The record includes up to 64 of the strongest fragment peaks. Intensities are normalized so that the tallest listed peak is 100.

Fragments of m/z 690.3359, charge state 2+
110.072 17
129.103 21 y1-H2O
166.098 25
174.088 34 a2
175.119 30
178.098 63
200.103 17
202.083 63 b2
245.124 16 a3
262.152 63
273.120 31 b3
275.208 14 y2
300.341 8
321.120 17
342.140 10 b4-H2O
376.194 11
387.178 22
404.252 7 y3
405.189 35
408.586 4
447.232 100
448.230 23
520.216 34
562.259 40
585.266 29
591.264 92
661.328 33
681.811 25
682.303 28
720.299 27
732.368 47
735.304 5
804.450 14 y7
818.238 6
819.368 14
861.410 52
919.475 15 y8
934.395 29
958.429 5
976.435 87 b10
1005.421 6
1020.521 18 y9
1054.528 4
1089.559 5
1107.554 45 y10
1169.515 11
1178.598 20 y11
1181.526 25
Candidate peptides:
1. NSASTDADITEKK: 99%
Molecular formula: C55H94N16O25
Bond coverage: 7 of 12
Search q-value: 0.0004
Protein match: 60S ribosomal protein L3 (PF3D7_1027800, Q8IJC6)
Protein's organism: Plasmodium falciparum
Precursor neutral mass: 1378.657 Da
Residues whose order the peaks leave open: N1-S2, A7-T10

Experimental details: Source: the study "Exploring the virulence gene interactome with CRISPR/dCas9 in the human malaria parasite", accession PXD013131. This one is from Plasmodium falciparum 3D7. The sample: strain: 3D7. Peptides were produced with trypsin as the protease. The peptide ions were fragmented by HCD; the mass spectrometer was Q Exactive HF-X.